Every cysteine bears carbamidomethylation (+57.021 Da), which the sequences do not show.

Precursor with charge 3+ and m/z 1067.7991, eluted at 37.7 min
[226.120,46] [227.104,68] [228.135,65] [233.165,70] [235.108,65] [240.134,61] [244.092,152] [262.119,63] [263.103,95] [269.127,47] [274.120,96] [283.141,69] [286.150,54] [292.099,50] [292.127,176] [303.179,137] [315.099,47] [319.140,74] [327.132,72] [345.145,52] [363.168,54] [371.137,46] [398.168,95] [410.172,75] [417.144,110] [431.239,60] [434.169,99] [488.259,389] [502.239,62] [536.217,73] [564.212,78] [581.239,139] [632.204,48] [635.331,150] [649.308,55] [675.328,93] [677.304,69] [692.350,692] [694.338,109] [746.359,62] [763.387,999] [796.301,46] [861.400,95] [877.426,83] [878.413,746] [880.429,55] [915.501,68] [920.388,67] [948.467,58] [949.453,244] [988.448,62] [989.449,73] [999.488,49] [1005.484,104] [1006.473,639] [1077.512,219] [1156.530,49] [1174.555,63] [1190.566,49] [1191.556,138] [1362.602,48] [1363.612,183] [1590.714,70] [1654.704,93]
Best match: GNFDFINETAYQFGSM(ox)GDNAGAN(deam)AGFGQQR (prob. 99%)
Mods: oxidation on M16 and deamidation on N23; Mass error: +7.0 ppm; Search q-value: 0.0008; Neutral mass: 3200.375 Da; Order not fixed by the main ion series: G1-F3, I6-F13, G14-M16, G17-D18, Q29-R30
What each peak is: [(303.179, "y2 +QR"), (431.239, "y3 +Q"), (488.259, "y4 +G"), (635.331, "y5 +F"), (692.350, "y6 +G"), (763.387, "y7 +A"), (878.413, "y8 +N(deam)"), (949.453, "y9 +A"), (1006.473, "y10 +G"), (1077.512, "y11 +A"), (1191.556, "y12 +N"), (1363.612, "y14 +GD"), (1654.704, "y17 +GSM(ox)"), (319.140, "b3 +GNF"), (434.169, "b4 +D"), (581.239, "b5 +F"), (286.150, "y2-NH3"), (675.328, "y6-NH3"), (746.359, "y7-NH3"), (989.449, "y10-NH3"), (417.144, "b4-NH3"), (564.212, "b5-NH3"), (677.304, "b6-NH3"), (920.388, "b8-NH3"), (228.135, "int(IN)"), (235.108, "int(AY)"), (244.092, "int(NE)"), (262.119, "int(NF)"), (263.103, "int(FD)"), (292.099, "int(GSM(ox))"), (327.132, "int(NET-H2O)"), (345.145, "int(NET)"), (363.168, "int(AYQ)"), (410.172, "int(FDF)")]

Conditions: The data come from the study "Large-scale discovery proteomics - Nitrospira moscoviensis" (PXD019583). This sample is of Nitrospira moscoviensis origin. Digested with trypsin. The spectra were recorded on Q Exactive.